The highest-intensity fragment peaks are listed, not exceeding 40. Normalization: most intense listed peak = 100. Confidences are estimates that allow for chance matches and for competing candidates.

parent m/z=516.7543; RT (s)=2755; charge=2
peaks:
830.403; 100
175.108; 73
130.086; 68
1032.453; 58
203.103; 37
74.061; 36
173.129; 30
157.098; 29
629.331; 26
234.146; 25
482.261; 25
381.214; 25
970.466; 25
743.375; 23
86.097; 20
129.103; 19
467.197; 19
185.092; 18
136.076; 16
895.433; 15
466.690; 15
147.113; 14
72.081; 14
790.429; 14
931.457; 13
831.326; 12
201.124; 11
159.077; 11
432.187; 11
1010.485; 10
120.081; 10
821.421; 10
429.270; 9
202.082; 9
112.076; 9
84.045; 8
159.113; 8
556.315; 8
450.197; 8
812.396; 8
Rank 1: TTSNFTFSK
Estimated probability: 0.99
Other contenders: none
Modified residues: none
Elemental formula: C46H69N11O16
Calculated monoisotopic mass: 1031.4924 Da
Mass error: +1.6 ppm
Bond coverage: 8 of 8
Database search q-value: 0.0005
Protein match: Germinal-center associated nuclear protein (MCM3AP, O60318)
Residues: 203-211
Stretches of unproven order: none
Annotation:
74.061  a1
120.081  imm. F
129.103  y1-H2O
130.086  y1-NH3
147.113  y1
175.108  a2
185.092  b2-H2O
202.082  int(SN)
203.103  b2
234.146  y2
381.214  y3
450.197  int(TSNF)
482.261  y4
629.331  y5
743.375  y6
812.396  y7-H2O
830.403  y7
931.457  y8

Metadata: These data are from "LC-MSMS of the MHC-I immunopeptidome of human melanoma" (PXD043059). The sample analysed here came from Homo sapiens. The spectra come from peptides that were not subjected to protease digestion. The peptides were measured on orbitrap.